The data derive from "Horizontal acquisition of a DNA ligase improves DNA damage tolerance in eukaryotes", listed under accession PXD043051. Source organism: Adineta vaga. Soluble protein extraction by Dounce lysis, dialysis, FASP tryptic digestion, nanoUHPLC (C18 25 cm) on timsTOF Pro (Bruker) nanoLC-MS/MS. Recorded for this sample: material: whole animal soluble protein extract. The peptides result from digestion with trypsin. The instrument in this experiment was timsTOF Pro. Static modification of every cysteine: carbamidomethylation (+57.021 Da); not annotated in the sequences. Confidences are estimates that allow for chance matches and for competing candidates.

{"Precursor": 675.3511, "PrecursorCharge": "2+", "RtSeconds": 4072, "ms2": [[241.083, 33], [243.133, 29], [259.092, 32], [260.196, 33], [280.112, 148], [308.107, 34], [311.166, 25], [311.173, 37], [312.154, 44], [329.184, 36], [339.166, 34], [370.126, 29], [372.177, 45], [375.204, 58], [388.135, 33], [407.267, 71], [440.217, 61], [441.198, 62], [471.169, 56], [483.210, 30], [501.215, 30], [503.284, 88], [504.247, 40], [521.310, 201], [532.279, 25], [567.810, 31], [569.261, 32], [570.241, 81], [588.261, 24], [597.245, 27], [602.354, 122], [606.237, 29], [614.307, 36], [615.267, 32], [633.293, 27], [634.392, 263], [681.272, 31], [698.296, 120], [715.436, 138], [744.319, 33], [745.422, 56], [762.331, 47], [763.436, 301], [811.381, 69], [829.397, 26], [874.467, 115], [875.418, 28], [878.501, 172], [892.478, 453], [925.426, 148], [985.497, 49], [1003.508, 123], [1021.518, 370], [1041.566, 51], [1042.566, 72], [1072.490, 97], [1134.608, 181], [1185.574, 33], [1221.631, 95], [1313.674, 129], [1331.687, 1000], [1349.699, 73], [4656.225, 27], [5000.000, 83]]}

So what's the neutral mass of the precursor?
1348.688 Da; that is (m/z − 1.00728) times 2.

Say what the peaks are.
241.08  EE-H2O internal
243.13  LE internal
259.09  EE internal
260.20  y2
311.17  b3-H2O
312.15  b3-NH3
329.18  b3
370.13  EEE-H2O internal
372.18  LEE internal
375.20  INF internal
388.14  EEE internal
407.27  y3
440.22  b4-H2O
441.20  b4-NH3
504.25  EINF internal
521.31  y4
567.81  y9^2+
569.26  b5-H2O
570.24  b5-NH3
634.39  y5
698.30  b6-H2O
745.42  y6-H2O
763.44  y6
811.38  b7-H2O
829.40  b7
874.47  y7-H2O
892.48  y7
925.43  b8-H2O
1003.51  y8-H2O
1021.52  y8
1072.49  b9-H2O
1134.61  y9
1185.57  b10-H2O
1221.63  y10
1349.70  p

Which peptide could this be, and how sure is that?
QSLEEEINFLK, 99%
Probable second peptide in the scan: CFYYLVQDLK, charge 2, m/z 674.83; its peaks: b2 308.11, b3 471.17, y4 503.28, y5 602.35, y6 715.44, y7 878.50, y8 1041.57